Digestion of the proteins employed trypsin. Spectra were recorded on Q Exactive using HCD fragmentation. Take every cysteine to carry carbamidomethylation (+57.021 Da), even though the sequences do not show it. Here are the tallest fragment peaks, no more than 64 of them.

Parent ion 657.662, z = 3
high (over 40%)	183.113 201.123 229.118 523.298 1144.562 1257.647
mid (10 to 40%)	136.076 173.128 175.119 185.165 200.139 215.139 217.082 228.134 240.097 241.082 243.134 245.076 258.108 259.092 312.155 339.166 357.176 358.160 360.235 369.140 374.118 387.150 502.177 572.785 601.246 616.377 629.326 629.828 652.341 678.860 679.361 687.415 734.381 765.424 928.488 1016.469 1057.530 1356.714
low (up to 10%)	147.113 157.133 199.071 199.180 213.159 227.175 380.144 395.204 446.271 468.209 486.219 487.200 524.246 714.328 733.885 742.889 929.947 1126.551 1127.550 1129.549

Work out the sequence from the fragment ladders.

Converting the precursor at m/z 657.662 (3+) to neutral mass gives 1969.964 Da.

y ladder, starting at 19.018 for water plus a proton, read from the C-terminus:
y1 147.113: +128.095 = K
y3 360.235: +213.122 = a gap that fits G + R, or N + V (order open)
y4 523.298: +163.063 = Y
y5 652.341: +129.043 = E
y6 765.424: +113.083 = L/I
y7 928.488: +163.064 = Y
y8 1057.530: +129.042 = E
y9 1144.562: +87.032 = S
y10 1257.647: +113.085 = L/I
y11 1356.714: +99.067 = V
MH+ minus the last y ion: 614.26 = a gap of unknown composition

We read the b series from the N-terminus, starting from a proton (1.007):
b2 229.118: +228.111 = a gap that fits D + L/I, or E + V, or M + P (order open)
b3 358.160: +129.042 = E
b4 487.200: +129.040 = E
b6 714.328: +227.128 = a gap that fits A + R, or L/I + N, or Q + V (order open)

Given the precursor mass, the b ion at 487.200 and the y ion at 1356.714 break bonds that are 128.06 apart: Q

The steps fix <228.111>EEQVLSEYLEY<213.122>K, where a mass stands for residues that they leave open. L stands for leucine or isoleucine, which have the same mass.

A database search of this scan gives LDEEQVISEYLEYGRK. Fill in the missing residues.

228.111 = LD (calculated 228.111)
213.122 = GR (calculated 213.123)
Calculated mass 1969.963 Da; observed 1969.964 Da.

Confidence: 0.99
Ion assignments: 1144.562 is y9, 229.118 is b2, 1257.647 is y10, 201.123 is a2, 523.298 is y4, 652.341 is y5, 136.076 is immonium Y, 765.424 is y6, 928.488 is y7, 245.076 is int(DE), 369.140 is int(EEQ-H2O), 258.108 is int(EQ), 572.785 is y9²⁺, 217.082 is int(SE), 387.150 is int(EEQ), 1057.530 is y8, 241.082 is int(EE-H2O), 240.097 is int(EQ-H2O), 358.160 is b3, 360.235 is y3, 502.177 is int(DEEQ), 1356.714 is y11, 629.828 is y10²⁺ iso1, 374.118 is int(DEE), 200.139 is int(QV-CO), 629.326 is y10²⁺, 185.165 is int(VI-CO), 228.134 is int(QV), 734.381 is y12-NH3²⁺, 339.166 is int(EQV-H2O), 215.139 is int(LE-CO), 243.134 is int(LE), 259.092 is int(EE), 679.361 is y11²⁺ iso1, 678.860 is y11²⁺, 357.176 is int(EQV), 487.200 is b4, 213.159 is int(VI), 147.113 is y1, 486.219 is int(EEQV), 714.328 is b6, 1127.550 is y9-H2O iso1, 380.144 is int(SEY), 199.071 is int(SE-H2O), 733.885 is y12-H2O²⁺, 742.889 is y12²⁺, 1126.551 is y9-H2O